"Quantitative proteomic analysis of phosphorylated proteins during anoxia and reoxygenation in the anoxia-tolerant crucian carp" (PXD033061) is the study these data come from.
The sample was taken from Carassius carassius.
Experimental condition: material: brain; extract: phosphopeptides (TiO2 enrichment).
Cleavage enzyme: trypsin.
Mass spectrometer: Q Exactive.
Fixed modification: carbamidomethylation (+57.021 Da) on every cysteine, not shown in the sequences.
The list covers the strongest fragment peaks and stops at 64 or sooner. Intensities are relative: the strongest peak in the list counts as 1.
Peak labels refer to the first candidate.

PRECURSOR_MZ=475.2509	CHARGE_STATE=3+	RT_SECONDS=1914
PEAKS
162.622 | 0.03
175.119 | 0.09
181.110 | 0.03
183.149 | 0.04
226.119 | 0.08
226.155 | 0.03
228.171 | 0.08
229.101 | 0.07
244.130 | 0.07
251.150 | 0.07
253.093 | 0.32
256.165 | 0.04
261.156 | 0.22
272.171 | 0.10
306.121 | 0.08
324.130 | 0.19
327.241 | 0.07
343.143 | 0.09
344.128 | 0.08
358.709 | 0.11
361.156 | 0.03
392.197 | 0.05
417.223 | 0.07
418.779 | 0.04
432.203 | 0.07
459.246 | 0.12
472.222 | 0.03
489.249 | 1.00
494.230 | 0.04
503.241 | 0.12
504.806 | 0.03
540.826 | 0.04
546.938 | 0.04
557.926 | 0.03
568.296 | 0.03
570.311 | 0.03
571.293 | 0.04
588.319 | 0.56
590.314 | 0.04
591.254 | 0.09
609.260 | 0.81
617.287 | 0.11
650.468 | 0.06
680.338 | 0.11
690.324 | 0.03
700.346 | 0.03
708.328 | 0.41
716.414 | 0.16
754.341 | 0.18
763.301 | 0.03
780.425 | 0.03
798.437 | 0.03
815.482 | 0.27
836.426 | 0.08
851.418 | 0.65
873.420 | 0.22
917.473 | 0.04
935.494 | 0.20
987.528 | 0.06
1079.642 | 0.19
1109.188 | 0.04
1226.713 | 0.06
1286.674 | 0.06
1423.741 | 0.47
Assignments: 261.16 y2 +NK; 392.20 y3 +M; 489.25 y4 +P; 588.32 y5 +V; 716.41 y6 +K; 358.71 y6^2+; 815.48 y7 +V; 987.53 y9 +GD; 1286.67 y12 +DAI; 253.09 b2 +HD; 324.13 b3 +A; 494.23 b5 +IG; 609.26 b6 +D; 708.33 b7 +V; 836.43 b8 +K; 935.49 b9 +V; 244.13 y2-17; 472.22 y4-17; 571.29 y5-17; 306.12 b3-18; 591.25 b6-18; 690.32 b7-18; 459.25 b9-18^2+; 680.34 a7; 1423.74 prec; 228.17 VK internal; 229.10 PM internal; 327.24 VKV internal; 343.14 PMN internal
Call: HDAIGDVKVPMNK
Match probability: 99%
Mods: none | Calculated mass: 1422.7289 Da | Error: +1.4 ppm | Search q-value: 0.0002 | Observed mass: 1422.731 Da | Residues whose order the peaks leave open: N12-K13